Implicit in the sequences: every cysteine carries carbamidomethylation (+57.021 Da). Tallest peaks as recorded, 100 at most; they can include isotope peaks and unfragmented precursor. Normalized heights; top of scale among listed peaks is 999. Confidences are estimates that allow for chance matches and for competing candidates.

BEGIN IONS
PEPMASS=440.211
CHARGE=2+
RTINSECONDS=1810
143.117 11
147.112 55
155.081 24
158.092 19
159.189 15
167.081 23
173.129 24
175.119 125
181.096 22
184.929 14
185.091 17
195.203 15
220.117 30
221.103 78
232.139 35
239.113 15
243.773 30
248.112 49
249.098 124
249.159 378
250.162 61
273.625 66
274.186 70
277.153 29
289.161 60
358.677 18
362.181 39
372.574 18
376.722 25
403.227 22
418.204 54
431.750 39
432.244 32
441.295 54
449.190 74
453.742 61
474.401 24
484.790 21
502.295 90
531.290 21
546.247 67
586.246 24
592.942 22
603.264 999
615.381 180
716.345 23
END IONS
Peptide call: YIGPCGGR (confident)
Modifications: only the fixed ones; Explained intensity: 61%
Peak labels: y(1)+ +R = 175.119, y(2)+ +G = 232.139, y(3)+ +G = 289.161, y(4)+ +C = 449.190, y(5)+ +P = 546.247, y(5)++ = 273.625, y(6)+ +G = 603.264, y(7)+ +I = 716.345, y(7)++ = 358.677, b(2)+ +YI = 277.153, y(1)-NH3+ = 158.092, y(6)-NH3+ = 586.246, a(2)+ = 249.159, int. GP = 155.081, a(2)+ iso1 = 250.162

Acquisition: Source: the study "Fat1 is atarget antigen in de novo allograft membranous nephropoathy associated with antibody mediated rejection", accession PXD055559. The sample material stems from Homo sapiens. The sample: material: kidney allograft glomeruli (laser-microdissected, FFPE). Digested with trypsin. Spectra were acquired on Q Exactive.